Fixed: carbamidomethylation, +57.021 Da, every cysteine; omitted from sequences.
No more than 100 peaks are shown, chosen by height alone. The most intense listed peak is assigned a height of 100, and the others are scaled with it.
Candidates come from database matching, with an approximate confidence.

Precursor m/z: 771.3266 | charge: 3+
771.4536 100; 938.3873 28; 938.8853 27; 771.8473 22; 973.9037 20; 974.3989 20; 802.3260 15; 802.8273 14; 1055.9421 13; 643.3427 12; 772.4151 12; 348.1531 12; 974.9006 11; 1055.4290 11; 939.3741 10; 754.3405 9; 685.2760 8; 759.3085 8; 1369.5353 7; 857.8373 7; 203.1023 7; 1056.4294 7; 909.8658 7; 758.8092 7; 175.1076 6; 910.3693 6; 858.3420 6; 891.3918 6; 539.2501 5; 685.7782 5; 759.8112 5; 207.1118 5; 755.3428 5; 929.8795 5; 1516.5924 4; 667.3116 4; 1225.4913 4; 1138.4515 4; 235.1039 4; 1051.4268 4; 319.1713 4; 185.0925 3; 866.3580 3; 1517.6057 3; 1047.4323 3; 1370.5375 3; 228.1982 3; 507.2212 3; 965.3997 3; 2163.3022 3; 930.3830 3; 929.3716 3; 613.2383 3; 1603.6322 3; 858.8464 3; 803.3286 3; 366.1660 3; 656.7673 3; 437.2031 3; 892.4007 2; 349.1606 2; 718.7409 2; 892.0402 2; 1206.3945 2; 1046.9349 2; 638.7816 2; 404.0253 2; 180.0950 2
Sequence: TTYAGSQSFGSSSCHSQGYGSR
Assignment confidence: 0.99
Molecular formula: C94H138N30O37S
Error: +0.9 ppm
Explained intensity: 63%
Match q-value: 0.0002
Observed mass: 2310.958 Da
Order taken from the database: G18-Y19, G20-R22
Ions assigned: 175.1076: a2, 185.0925: b2-H2O, 203.1023: b2, 207.1118: int(YA-CO), 235.1039: int(YA), 319.1713: y3, 348.1531: b3-H2O, 366.1660: b3, 437.2031: b4, 539.2501: y5, 613.2383: y11^2, 656.7673: y12^2, 667.3116: y6, 685.2760: y13^2, 685.7782: y13^2 isotope, 754.3405: y7, 755.3428: y7 isotope, 758.8092: y14^2, 759.3085: y14^2 isotope, 759.8112: y14^2 2nd isotope, 802.3260: y15^2, 802.8273: y15^2 isotope, 803.3286: y15^2 2nd isotope, 857.8373: y16-NH3^2, 858.3420: y16-NH3^2 isotope, 858.8464: y16-NH3^2 2nd isotope, 866.3580: y16^2, 891.3918: y8, 892.4007: y8 isotope, 909.8658: y17^2, 910.3693: y17^2 isotope, 929.3716: y18-H2O^2, 929.8795: y18-NH3^2, 930.3830: y18-NH3^2 isotope, 938.3873: y18^2, 938.8853: y18^2 isotope, 965.3997: y19-NH3^2, 973.9037: y19^2, 974.3989: y19^2 isotope, 974.9006: y19^2 2nd isotope, 1046.9349: y20-NH3^2, 1047.4323: y20-NH3^2 isotope, 1051.4268: y9, 1055.4290: y20^2, 1138.4515: y10, 1225.4913: y11, 1369.5353: y13, 1370.5375: y13 isotope, 1516.5924: y14, 1517.6057: y14 isotope, 1603.6322: y15

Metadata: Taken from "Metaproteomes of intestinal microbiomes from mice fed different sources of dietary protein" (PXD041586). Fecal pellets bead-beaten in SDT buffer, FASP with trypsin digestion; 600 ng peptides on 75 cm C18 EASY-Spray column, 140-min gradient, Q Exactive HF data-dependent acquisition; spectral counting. Recorded for this sample: strain: C57BL/6J; material: feces; treatment: 20% casein protein diet. The enzyme used for digestion was trypsin. Tandem mass spectra were obtained on Q Exactive HF by means of HCD fragmentation.